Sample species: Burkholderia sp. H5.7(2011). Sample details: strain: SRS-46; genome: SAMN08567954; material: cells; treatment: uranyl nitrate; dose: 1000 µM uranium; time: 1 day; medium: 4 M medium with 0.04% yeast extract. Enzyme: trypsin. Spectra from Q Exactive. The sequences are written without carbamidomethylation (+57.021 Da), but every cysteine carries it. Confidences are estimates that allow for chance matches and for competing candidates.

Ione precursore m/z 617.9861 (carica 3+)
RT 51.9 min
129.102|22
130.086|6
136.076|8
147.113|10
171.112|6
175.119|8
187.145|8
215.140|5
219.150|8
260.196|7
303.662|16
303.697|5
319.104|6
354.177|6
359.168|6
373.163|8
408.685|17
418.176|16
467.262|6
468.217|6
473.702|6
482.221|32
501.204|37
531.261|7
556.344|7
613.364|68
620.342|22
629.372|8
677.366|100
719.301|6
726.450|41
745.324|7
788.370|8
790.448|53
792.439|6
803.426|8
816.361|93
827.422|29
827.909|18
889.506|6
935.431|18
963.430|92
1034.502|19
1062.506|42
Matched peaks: y1 = 147.113, y2 = 260.196, y6 = 620.342, y7 = 677.366, y8 = 790.448, b4 = 501.204, b6 = 745.324, b6^2 = 373.163, b7 = 816.361, b7^2 = 408.685, b8 = 963.430, b8^2 = 482.221, b9 = 1062.506, y1-H2O = 129.102, y1-NH3 = 130.086, y6-CH4SO = 556.344, y7-CH4SO = 613.364, y8-CH4SO = 726.450, b8-NH3^2 = 473.702, b15-NH3^2 = 788.370, a8 = 935.431, a9 = 1034.502, int(LG) = 171.112, int(GGGM[Oxidation]) = 319.104
Best hit: DRNDPFAFVLGGGM[Oxidation]VIK, probability 0.99
Molecular formula: C83H130N22O24S
Calculated monoisotopic mass: 1850.9349 Da
Mass error: +0.8 ppm
Matched intensity: 80%
Bond coverage: 9 of 16
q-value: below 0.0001
Precursor neutral mass: 1850.936 Da